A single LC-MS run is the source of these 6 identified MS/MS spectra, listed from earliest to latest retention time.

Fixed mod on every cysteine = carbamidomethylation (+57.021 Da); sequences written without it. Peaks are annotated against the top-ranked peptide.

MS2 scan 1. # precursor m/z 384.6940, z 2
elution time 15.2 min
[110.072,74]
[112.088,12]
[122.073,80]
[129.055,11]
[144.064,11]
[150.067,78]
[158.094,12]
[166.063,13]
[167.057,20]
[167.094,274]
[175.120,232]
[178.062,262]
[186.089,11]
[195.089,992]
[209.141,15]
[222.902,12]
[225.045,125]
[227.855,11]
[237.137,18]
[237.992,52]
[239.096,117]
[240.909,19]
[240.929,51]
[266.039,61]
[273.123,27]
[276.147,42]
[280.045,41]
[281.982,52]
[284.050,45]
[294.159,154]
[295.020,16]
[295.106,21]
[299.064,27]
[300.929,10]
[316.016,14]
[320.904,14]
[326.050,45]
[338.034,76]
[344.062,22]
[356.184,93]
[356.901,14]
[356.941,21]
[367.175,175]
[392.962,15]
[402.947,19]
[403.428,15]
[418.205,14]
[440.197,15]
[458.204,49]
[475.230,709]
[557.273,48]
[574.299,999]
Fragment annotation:
- 175.120: y1 +R
- 418.205: y3 +QD
- 475.230: y4 +G
- 574.299: y5 +V
- 356.184: y6²⁺ +H
- 195.089: b2 +GH
- 294.159: b3 +V
- 158.094: y1-NH3
- 273.123: y2-NH3
- 458.204: y4-NH3
- 557.273: y5-NH3
- 276.147: b3-H2O
- 167.094: a2
- 186.089: internal-GQ
- 209.141: internal-HV-CO
- 237.137: internal-HV
- 110.072: H immonium
- 112.088: R-NH3 immonium
Call: GHVGQDR
Confidence: firm
Competing matches: none
Explained intensity: 70%

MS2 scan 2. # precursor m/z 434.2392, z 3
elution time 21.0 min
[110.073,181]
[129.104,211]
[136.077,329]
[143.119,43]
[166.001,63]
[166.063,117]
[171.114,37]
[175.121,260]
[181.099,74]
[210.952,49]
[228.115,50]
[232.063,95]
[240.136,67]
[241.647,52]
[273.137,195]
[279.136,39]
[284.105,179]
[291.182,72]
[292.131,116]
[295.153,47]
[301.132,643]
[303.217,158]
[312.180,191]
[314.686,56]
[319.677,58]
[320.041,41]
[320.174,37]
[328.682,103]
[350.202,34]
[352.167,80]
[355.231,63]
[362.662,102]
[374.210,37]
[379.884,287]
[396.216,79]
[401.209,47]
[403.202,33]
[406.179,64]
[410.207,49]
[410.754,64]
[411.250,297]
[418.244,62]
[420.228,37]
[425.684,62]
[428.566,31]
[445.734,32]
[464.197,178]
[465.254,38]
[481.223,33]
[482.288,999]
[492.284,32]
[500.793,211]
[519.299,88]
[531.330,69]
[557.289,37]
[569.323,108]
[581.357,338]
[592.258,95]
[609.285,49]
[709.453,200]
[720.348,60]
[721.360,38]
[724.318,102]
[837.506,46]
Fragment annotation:
- 175.121: y1 +R
- 312.180: y2 +H
- 411.250: y3 +V
- 482.288: y4 +A
- 241.647: y4²⁺
- 581.357: y5 +V
- 291.182: y5²⁺
- 709.453: y6 +K
- 355.231: y6²⁺
- 837.506: y7 +Q
- 500.793: y8²⁺ +Y
- 569.323: y9²⁺ +H
- 379.884: y9³⁺
- 301.132: b2 +YH
- 464.197: b3 +Y
- 592.258: b4 +Q
- 720.348: b5 +K
- 445.734: b7²⁺ +VA
- 295.153: y2-NH3
- 492.284: y8-NH3²⁺
- 352.167: b5-NH3²⁺
- 401.209: b6-H2O²⁺
- 273.137: a2
- 428.566: prec-NH3³⁺
- 143.119: internal-VA-CO
- 171.114: internal-VA
- 292.131: internal-YQ
- 420.228: internal-YQK
- 519.299: internal-YQKV
- 557.289: internal-HYQK
- 110.073: H immonium
- 136.077: Y immonium
Call: YHYQKVAVHR
Confidence: firm
Competing matches: none
Explained intensity: 70%

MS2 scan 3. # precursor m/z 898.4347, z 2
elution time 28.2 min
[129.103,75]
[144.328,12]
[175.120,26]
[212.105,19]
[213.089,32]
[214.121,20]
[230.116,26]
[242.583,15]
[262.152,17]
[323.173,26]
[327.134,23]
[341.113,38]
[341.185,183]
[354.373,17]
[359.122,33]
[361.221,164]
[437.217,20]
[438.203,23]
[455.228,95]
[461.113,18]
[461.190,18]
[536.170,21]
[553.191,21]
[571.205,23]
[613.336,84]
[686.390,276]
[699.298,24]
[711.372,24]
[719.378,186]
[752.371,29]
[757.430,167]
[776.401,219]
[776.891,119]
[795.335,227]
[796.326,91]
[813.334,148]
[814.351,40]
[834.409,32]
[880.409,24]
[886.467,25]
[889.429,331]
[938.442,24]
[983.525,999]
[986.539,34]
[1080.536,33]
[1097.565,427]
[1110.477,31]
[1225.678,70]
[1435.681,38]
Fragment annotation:
- 175.120: y1 +R
- 262.152: y2 +S
- 361.221: y3 +V
- 686.390: y6 +PLN(deam)
- 757.430: y7 +A
- 886.467: y8 +E
- 983.525: y9 +P
- 1097.565: y10 +N
- 1225.678: y11 +K
- 613.336: y11²⁺
- 719.378: y13²⁺ +PD
- 776.401: y14²⁺ +N
- 359.122: b3 +EDN
- 571.205: b5 +PD
- 699.298: b6 +K
- 813.334: b7 +N
- 1110.477: b10 +PEA
- 1080.536: y10-NH3
- 341.113: b3-H2O
- 553.191: b5-H2O
- 795.335: b7-H2O
- 796.326: b7-NH3
- 889.429: prec-H2O²⁺
- 212.105: internal-NP
- 213.089: internal-PD
- 327.134: internal-DNP
- 341.185: internal-PDK
- 455.228: internal-NPDK
Call: EDNPDKNPEAPLN(deam)VSR
Confidence: firm
Competing matches: none
Explained intensity: 86%

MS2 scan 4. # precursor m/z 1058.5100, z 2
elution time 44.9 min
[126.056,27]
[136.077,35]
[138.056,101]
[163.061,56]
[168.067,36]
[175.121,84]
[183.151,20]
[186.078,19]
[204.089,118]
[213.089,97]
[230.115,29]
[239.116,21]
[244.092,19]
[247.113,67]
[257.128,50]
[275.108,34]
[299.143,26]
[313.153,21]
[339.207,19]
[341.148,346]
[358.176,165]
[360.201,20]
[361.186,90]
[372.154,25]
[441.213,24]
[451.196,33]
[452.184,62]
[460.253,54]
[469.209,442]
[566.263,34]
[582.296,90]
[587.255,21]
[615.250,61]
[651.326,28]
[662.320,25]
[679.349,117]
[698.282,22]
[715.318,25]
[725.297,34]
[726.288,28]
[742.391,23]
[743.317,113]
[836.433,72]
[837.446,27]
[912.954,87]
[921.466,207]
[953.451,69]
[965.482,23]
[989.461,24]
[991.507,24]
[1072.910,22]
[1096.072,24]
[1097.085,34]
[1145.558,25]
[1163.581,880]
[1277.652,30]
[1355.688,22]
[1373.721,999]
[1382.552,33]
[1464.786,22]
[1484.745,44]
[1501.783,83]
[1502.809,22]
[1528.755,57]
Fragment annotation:
- 175.121: y1 +R
- 361.186: y3 +AD
- 460.253: y4 +V
- 836.433: y7 +TFQ
- 965.482: y8 +E
- 1163.581: y10 +PT
- 582.296: y10²⁺
- 1373.721: y12 +PI
- 1501.783: y13 +Q
- 615.250: b5
- 743.317: b6 +Q
- 953.451: b8 +PI
- 1145.558: y10-H2O
- 1484.745: y13-NH3
- 742.391: y13-H2O²⁺
- 912.954: y16-H2O²⁺
- 725.297: b6-H2O
- 726.288: b6-NH3
- 587.255: a5
- 715.318: a6
- 213.089: internal-PD
- 339.207: internal-QPI
Call: CLPDQ(deam)QPIPTETFQVADR
Confidence: good
Competing matches: none
Explained intensity: 54%

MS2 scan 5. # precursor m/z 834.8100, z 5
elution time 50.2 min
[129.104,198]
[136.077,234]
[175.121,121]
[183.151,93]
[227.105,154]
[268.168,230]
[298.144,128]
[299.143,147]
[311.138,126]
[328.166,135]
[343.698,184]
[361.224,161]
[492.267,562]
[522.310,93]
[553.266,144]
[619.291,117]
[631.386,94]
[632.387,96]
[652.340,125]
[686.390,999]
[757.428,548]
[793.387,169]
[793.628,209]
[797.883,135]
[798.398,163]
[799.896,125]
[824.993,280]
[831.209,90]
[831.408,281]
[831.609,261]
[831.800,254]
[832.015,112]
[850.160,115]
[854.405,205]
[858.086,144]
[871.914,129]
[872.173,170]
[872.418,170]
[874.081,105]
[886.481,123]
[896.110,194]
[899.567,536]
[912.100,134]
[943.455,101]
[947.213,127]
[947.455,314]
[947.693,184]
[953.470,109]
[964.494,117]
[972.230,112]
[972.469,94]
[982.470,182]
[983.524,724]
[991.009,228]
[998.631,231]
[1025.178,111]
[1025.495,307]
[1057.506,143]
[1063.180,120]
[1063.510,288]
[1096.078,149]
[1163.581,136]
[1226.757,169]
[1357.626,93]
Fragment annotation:
- 175.121: y1 +R
- 361.224: y3 +VS
- 686.390: y6 +PLN(deam)
- 343.698: y6²⁺
- 757.428: y7 +A
- 886.481: y8 +E
- 983.524: y9 +P
- 492.267: y9²⁺
- 858.086: y21³⁺
- 522.310: b5
- 964.494: b9
- 1357.626: b12 +YDD
- 799.896: b14²⁺ +KI
- 982.470: b24³⁺
- 1063.180: b26³⁺ +KN
- 268.168: b3-H2O
- 872.418: b15-H2O²⁺
- 831.209: prec-H2O⁵⁺
- 831.408: prec-NH3⁵⁺
- 227.105: internal-PE
- 298.144: internal-PEA
- 136.077: Y immonium
- 831.609: prec-NH3⁵⁺ M+1
- 1063.510: b26³⁺ M+1
Call: ATIVHQDQAYDDKIYYFFREDNPDKNPEAPLN(deam)VSR
Confidence: good
Competing matches: none
Explained intensity: 48%

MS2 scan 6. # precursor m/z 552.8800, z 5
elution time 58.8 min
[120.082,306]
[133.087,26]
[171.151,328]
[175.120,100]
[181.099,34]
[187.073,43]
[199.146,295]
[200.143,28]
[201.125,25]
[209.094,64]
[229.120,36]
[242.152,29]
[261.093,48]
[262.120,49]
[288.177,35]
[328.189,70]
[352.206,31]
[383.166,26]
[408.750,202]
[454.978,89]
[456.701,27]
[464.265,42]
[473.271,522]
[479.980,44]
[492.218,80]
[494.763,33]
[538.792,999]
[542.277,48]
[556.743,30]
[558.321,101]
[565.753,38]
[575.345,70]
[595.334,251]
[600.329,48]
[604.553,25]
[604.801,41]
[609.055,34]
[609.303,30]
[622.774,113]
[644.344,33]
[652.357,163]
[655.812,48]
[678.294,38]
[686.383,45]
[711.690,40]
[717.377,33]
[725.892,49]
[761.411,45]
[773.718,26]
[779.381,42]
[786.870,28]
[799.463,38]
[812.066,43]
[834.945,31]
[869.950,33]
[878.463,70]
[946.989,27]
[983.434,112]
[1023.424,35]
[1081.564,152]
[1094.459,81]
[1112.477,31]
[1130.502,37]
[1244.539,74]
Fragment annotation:
- 175.120: y1 +R
- 575.345: y4 +PFR
- 288.177: y4²⁺
- 352.206: y5²⁺ +Q
- 408.750: y6²⁺ +I
- 473.271: y7²⁺ +E
- 538.792: y8²⁺ +M
- 595.334: y9²⁺ +I
- 652.357: y10²⁺ +N
- 725.892: y11²⁺ +F
- 761.411: y12²⁺ +A
- 834.945: y13²⁺ +F
- 878.463: y14²⁺ +S
- 946.989: y15²⁺ +H
- 779.381: y19³⁺
- 199.146: b2 +VV
- 328.189: b3 +E
- 655.812: b12²⁺
- 558.321: y4-NH3
- 686.383: y5-NH3
- 799.463: y6-NH3
- 464.265: y7-H2O²⁺
- 717.377: y11-NH3²⁺
- 869.950: y14-NH3²⁺
- 171.151: a2
- 187.073: internal-GE
- 201.125: internal-VE-CO
- 229.120: internal-VE
- 242.152: internal-IQ
- 261.093: internal-ME
- 262.120: internal-FN
- 678.294: internal-PGEQEH
- 120.082: F immonium
Call: VVEPGEQEHSFAFNIMEIQPFRR
Confidence: firm
Competing matches: none
Explained intensity: 73%

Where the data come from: This one is from Homo sapiens. Peptides were generated by digestion with trypsin. These are HCD spectra.